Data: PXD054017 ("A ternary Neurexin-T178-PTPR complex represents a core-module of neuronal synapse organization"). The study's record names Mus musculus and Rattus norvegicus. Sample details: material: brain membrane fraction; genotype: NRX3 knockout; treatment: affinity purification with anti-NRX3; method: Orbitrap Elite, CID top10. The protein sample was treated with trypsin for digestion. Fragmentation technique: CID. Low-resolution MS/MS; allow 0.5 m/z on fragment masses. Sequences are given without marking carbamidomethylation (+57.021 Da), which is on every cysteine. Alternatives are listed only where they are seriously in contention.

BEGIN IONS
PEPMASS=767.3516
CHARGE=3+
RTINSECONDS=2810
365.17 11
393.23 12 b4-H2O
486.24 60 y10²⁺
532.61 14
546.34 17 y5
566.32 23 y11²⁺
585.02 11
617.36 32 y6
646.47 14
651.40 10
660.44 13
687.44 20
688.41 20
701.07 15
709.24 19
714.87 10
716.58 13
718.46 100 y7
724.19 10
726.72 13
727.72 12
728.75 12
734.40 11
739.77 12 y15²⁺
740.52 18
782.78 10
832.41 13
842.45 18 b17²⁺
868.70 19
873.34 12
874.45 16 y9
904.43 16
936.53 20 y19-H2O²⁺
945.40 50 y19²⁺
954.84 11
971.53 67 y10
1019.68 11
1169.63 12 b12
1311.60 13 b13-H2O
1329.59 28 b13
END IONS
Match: EPALPLDSDSGSCPGVTANGEAR
Chance of being right: 90%
Other possibilities: n/a
Modified residues: only the fixed ones
Calculated monoisotopic mass: 2299.0387 Da
Intensity explained: 59%
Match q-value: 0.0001
Source protein: Rho guanine nucleotide exchange factor 2 (Arhgef2, Q60875)
Residues: 683-705
Species: Mus musculus